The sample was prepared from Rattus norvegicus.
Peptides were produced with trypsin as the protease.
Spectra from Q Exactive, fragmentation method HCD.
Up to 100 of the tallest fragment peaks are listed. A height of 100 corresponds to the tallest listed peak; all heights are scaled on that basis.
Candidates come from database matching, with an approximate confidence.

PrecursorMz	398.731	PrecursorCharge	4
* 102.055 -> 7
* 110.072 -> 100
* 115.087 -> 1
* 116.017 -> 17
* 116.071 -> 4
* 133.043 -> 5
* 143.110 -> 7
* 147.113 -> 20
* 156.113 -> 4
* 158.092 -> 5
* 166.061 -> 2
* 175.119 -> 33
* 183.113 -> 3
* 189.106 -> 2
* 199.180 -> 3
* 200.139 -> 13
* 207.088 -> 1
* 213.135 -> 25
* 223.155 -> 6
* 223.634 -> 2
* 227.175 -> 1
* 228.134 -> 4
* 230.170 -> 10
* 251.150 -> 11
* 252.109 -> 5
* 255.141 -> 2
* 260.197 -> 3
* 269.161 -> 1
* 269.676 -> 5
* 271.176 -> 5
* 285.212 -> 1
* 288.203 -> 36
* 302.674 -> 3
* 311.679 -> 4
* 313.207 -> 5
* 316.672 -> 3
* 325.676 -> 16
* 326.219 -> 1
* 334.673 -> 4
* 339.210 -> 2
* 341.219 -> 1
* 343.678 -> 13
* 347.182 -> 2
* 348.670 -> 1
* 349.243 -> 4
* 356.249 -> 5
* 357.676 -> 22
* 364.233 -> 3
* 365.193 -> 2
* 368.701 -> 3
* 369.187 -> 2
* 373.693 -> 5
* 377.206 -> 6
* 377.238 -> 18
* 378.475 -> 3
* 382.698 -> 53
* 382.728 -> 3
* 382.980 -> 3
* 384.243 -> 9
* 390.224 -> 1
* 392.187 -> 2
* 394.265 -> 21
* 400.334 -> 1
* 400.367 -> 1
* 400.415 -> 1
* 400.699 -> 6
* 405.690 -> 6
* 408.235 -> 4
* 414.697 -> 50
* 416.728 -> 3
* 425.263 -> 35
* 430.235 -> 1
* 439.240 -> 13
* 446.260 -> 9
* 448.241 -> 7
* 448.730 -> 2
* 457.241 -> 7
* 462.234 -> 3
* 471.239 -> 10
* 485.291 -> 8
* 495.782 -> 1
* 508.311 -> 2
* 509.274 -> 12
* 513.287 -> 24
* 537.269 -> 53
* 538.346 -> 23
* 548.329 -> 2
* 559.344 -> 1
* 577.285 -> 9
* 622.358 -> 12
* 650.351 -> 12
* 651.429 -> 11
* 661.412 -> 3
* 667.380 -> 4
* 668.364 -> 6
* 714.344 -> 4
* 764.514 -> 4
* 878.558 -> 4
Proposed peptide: [+229.1629]-M[+15.9949]AEHNLLLHLR 99%
Monoisotopic mass: 1590.8867 Da | Bond coverage: 10 of 10 | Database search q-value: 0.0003 | Species: Rattus norvegicus | Stretches of unproven order: none
Ions assigned: 175.119 [y(1) +R], 288.203 [y(2) +L], 425.263 [y(3) +H], 213.135 [y(3)++], 538.346 [y(4) +L], 269.676 [y(4)++], 651.429 [y(5) +L], 326.219 [y(5)++], 764.514 [y(6) +L], 878.558 [y(7) +N], 508.311 [y(8)++ +H], 339.210 [y(8)+++], 377.206 [b(1) +[+229.1629]-M[+15.9949]], 448.241 [b(2) +A], 577.285 [b(3) +E], 714.344 [b(4) +H], 357.676 [b(4)++], 414.697 [b(5)++ +N], 471.239 [b(6)++ +L], 158.092 [y(1)-NH3], 271.176 [y(2)-NH3], 408.235 [y(3)-NH3], 384.243 [b(2)-CH4SO], 430.235 [b(2)-H2O], 513.287 [b(3)-CH4SO], 650.351 [b(4)-CH4SO], 348.670 [b(4)-H2O++], 405.690 [b(5)-H2O++], 462.234 [b(6)-H2O++], 382.728 [p-CH4SO++++], 199.180 [int LL-CO], 200.139 [int NL-CO], 223.155 [int LH-CO], 227.175 [int LL], 228.134 [int NL], 251.150 [int LH], 252.109 [int HN], 341.219 [int NLL], 364.233 [int LLH], 365.193 [int HNL], 102.055 [imm. E], 110.072 [imm. H], 230.170 [tag ion], 382.980 [p-CH4SO++++ M+1]